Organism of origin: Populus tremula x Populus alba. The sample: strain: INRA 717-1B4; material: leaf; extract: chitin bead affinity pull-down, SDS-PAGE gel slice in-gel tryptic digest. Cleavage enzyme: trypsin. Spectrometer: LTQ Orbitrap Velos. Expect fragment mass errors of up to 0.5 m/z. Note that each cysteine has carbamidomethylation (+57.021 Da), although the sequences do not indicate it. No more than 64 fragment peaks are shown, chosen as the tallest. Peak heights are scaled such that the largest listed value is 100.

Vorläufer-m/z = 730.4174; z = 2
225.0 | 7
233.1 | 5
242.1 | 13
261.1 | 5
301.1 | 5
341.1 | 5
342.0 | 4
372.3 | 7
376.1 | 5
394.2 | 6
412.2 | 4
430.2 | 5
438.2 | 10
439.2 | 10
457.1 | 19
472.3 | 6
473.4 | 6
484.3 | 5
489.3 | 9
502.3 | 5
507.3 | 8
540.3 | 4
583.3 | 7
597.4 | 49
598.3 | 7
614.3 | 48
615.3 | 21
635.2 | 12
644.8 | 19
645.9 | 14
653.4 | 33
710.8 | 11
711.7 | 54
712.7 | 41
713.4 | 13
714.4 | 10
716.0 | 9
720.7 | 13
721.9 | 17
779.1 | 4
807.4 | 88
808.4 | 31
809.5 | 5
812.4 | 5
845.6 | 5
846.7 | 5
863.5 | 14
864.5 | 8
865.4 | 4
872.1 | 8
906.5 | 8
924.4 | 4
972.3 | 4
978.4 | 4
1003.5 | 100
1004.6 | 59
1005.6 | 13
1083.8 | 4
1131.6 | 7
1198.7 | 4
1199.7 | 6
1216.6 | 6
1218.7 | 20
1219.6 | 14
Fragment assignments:
ion	m/z
y6	597.4
y8	807.4
y9	906.5
y10	1003.5
y10^2+	502.3
y11	1131.6
y12	1218.7
b2	242.1
b4	457.1
b6	653.4
b8	863.5
b12	1216.6
b4-H2O	439.2
b6-H2O	635.2
b8-H2O	845.6
b12-H2O	1198.7
b12-NH3	1199.7
a3	301.1
y6 M+1	598.3
y8 M+1	808.4
b8 M+1	864.5
y10 M+1	1004.6
y12 M+1	1219.6
Best candidate: LQSQPVPLPGQAPK - 99%
Chemical formula: C66H110N18O19; Precursor mass error: +0.5 ppm; Neutral mass: 1458.820 Da